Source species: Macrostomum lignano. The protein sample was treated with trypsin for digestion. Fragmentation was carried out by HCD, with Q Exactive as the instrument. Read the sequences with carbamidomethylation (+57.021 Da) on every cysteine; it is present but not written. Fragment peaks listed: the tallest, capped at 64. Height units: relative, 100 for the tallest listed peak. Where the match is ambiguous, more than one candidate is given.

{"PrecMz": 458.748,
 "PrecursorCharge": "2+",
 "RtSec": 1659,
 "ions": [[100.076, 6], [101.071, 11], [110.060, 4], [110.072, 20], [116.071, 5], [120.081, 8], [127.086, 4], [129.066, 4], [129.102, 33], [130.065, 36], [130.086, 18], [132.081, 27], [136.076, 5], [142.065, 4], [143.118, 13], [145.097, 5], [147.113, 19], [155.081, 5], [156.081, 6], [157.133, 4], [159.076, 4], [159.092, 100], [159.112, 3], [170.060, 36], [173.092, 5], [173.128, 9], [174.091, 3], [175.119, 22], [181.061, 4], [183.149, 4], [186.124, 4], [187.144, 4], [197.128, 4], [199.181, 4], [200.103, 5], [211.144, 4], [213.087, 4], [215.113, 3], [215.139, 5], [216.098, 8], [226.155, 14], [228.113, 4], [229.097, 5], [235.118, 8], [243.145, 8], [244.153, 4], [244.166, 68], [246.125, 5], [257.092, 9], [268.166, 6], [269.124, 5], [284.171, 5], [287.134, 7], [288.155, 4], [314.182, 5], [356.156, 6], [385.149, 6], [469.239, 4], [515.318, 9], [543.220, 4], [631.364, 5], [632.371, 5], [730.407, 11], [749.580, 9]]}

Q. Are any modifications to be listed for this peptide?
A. No modification to report.

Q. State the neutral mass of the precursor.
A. With 1.00728 as the proton mass, (m/z − 1.00728) × 2 = 915.481 Da.

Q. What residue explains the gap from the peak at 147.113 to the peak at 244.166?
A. Here the gap is 97.053, a match for proline (P) with its residue mass of 97.053.

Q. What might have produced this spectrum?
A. WSQASLPK (prob. 98%)

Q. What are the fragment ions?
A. {"Imm-Q": 101.071, "y1-18": 129.102, "y1-17": 130.086, "y1": 147.113, "Imm-W": 159.092, "y2-18": 226.155, "y2": 244.166, "a2": 246.125, "internal-SQA-18": 269.124, "internal-SQA": 287.134, "b3-17": 385.149, "y5": 515.318, "b5-17": 543.220, "y7": 730.407}

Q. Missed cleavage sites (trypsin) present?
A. Missed sites: 0.

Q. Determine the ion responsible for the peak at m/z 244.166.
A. That's y2 at m/z 244.166, in other words the last 2 residues (PK), charge 1+.

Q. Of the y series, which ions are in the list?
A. y1, y2, y5 and y7.